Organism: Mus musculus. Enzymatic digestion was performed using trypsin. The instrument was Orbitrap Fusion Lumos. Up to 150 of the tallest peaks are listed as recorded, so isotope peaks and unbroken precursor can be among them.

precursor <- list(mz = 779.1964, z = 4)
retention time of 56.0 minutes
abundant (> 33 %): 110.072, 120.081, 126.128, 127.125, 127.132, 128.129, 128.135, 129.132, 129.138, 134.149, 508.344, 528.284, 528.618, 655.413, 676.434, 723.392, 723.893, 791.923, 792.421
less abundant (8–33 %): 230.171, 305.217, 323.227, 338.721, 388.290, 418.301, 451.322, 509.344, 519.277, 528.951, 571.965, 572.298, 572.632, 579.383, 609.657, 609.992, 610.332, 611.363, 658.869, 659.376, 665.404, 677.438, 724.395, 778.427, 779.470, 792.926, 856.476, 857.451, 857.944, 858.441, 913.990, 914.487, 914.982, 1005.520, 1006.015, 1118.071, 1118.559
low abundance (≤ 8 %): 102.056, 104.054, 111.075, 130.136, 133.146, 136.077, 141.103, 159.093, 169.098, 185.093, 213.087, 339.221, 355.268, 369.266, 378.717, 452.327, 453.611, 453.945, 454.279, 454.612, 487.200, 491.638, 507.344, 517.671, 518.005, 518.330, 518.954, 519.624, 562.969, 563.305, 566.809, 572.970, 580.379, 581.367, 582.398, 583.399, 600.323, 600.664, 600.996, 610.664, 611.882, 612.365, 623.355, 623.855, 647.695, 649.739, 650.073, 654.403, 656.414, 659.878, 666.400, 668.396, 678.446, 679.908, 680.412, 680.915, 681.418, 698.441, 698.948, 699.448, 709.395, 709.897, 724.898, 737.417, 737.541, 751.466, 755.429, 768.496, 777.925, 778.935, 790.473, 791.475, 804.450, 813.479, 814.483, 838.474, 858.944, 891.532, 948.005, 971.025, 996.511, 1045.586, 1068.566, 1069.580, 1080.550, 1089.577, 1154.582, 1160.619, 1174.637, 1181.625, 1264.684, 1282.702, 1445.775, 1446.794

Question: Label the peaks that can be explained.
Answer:
ion	m/z
reporter	134.149
reporter	128.129
reporter	127.132
reporter	127.125
reporter	126.128
reporter	129.138
b(10)++ isotope	723.893
reporter	129.132
reporter	128.135
imm(H)	110.072
b(10)++	723.392
y(2)	508.344
b(11)+++ isotope	528.618
b(11)+++	528.284
b(11)++ isotope	792.421
y(4)	676.434
b(11)++	791.923
b(10)++ 2nd isotope	724.395
b(12)+++ isotope	572.298
b(11)+++ 2nd isotope	528.951
y(1)	451.322
b(13)+++ isotope	609.992
b(13)++ isotope	914.487
y(3)	579.383
b(12)++	857.451
b(11)++ 2nd isotope	792.926
b(12)+++	571.965
cleaved tag	305.217
y(4) isotope	677.438
b(12)+++ 2nd isotope	572.632
b(13)+++	609.657
b(9)++	658.869
y(4)++	338.721
b(1)	418.301
y(2) isotope	509.344
b(3)++	323.227
b(13)+++ 2nd isotope	610.332
b(9)++ isotope	659.376
b(13)++	913.990
b(13)++ 2nd isotope	914.982
imm(M)	104.054
y(5)	790.473
y(5) isotope	791.475
b(8)++	623.355
b(10)++ 3rd isotope	724.898
int. PA-CO	141.103
b(8)++ isotope	623.855
imm(H) isotope	111.075
b(9)++ 2nd isotope	659.878
imm(W)	159.093
y(4)++ isotope	339.221
reporter	130.136
y(1) isotope	452.327
b(7)++	566.809
y(6)	891.532
b(10)	1445.775
reporter	133.146
int. PA	169.098
imm(E)	102.056
b(12)+++ 3rd isotope	572.970
b(13)+++ 3rd isotope	610.664
y(4) 2nd isotope	678.446

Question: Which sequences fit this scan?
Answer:
- (tmtpro)-LARDEGWLAEHMLILGITNPAGK(tmtpro)	secure, 99%

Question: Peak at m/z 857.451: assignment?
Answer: The peak at m/z 857.451 comes from b(12)++, that is, the first 12 residues (LARDEGWLAEHM), charge 2+.